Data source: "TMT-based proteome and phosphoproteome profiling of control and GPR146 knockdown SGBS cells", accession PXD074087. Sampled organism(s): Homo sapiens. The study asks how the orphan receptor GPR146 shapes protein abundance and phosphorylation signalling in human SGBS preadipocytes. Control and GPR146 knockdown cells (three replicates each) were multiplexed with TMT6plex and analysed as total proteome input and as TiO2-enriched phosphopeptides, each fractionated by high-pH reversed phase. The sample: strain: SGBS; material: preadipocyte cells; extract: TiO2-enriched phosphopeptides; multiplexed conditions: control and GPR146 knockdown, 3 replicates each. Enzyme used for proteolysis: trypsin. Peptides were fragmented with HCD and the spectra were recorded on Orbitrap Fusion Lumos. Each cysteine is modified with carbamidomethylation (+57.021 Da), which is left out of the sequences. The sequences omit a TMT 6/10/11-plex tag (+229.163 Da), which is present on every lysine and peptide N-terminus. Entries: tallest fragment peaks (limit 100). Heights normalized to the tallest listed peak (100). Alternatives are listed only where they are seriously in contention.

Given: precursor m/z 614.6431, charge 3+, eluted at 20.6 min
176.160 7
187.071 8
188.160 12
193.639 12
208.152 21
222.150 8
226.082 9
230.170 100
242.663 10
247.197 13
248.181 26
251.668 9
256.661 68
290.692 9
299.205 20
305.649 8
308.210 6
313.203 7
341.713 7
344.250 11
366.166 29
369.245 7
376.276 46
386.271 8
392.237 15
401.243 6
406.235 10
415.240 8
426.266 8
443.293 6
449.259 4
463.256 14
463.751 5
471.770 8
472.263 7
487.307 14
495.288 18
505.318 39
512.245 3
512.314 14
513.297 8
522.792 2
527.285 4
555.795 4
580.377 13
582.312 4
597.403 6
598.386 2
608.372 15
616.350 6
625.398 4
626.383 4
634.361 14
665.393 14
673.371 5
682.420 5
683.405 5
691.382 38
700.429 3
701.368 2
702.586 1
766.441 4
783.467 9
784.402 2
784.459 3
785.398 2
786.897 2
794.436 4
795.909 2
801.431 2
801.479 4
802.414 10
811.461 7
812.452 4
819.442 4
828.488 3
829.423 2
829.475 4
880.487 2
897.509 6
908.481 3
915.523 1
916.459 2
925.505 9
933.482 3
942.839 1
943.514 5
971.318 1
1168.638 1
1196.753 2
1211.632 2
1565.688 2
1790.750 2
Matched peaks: 376.276 = y1+ +K, 505.318 = y2+ +E, 634.361 = y3+ +E, 691.382 = y4+ +G, 819.442 = y5+ +Q, 933.482 = y6+ +N, 386.271 = b1+ +R, 193.639 = b1++, 443.293 = b2+ +G, 222.150 = b2++, 305.649 = b3++ +S[Phospho], 512.245 = b7++, 487.307 = y2-H2O+, 616.350 = y3-H2O+, 673.371 = y4-H2O+, 801.431 = y5-H2O+, 802.414 = y5-NH3+, 916.459 = y6-NH3+, 426.266 = b2-NH3+, 512.314 = b3-H3PO4+, 256.661 = b3-H3PO4++, 625.398 = b4-H3PO4+, 313.203 = b4-H3PO4++, 682.420 = b5-H3PO4+, 341.713 = b5-H3PO4++, 811.461 = b6-H3PO4+, 406.235 = b6-H3PO4++, 925.505 = b7-H3PO4+, 463.256 = b7-H3PO4++, 527.285 = b8-H3PO4++, 555.795 = b9-H3PO4++, 187.071 = internal-GE, 230.170 = tag ion
Proposed peptides:
- RGS[Phospho]IGENQGEEK (confidence 99%)
Mods: phosphorylation on S3; Formula: C67[13C]8H127N20[15N]2O29P; Precursor error: -0.6 ppm; Share of listed intensity explained: 55%; Cleavages seen: 9 of 11; Order not shown by the fragments: I4-E6